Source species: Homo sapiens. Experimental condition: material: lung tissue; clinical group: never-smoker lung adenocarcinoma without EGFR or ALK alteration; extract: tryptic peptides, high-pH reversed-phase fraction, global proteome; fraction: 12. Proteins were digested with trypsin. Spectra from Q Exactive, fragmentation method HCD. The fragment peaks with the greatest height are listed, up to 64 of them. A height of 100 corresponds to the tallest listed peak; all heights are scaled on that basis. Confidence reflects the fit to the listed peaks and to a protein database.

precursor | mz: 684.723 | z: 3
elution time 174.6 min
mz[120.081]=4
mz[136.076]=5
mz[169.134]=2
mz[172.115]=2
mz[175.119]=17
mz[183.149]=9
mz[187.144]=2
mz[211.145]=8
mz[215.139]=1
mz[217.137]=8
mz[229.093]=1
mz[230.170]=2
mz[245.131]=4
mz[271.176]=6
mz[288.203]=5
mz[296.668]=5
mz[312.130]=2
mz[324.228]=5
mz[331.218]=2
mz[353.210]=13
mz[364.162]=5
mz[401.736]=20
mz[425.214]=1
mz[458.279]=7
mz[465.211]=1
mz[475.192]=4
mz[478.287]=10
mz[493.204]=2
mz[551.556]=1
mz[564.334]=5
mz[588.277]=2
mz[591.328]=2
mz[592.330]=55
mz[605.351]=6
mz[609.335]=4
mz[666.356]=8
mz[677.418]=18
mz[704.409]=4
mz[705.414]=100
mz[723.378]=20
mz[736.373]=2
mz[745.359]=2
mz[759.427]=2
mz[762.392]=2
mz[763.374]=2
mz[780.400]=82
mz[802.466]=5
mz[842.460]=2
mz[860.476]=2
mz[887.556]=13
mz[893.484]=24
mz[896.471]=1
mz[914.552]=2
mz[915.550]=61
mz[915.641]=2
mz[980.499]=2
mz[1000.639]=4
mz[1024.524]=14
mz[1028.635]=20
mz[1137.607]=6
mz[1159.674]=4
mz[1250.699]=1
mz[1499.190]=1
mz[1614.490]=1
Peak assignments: 175.119: y1 | 288.203: y2 | 609.335: y5 | 666.356: y6 | 723.378: y7 | 780.400: y8 | 893.484: y9 | 1024.524: y10 | 1137.607: y11 | 1250.699: y12 | 331.218: b1 | 478.287: b2 | 592.330: b3 | 705.414: b4 | 802.466: b5 | 915.550: b6 | 1028.635: b7 | 1159.674: b8 | 271.176: y2-NH3 | 591.328: y5-H2O | 762.392: y8-H2O | 763.374: y8-NH3 | 564.334: a3 | 677.418: a4 | 887.556: a6 | 1000.639: a7 | 183.149: int LP-CO | 187.144: int TI-CO | 211.145: int LP | 215.139: int TI | 217.137: int LM-CO | 229.093: int GGGG | 245.131: int LM | 324.228: int LPL | 120.081: Imm-F | 136.076: Imm-Y | 230.170: tag ion
ID: [TMT6plex]-TFNLPLLMLGGGGYTIR
Reliability: 99%
Modifications: a TMT 6/10/11-plex tag on the N-terminus | Formula: C92[13C]4H155N22[15N]O24S | Monoisotopic mass: 2051.1441 Da | Explained intensity: 85% | Protein match: Histone deacetylase 2 (HDAC2, Q92769)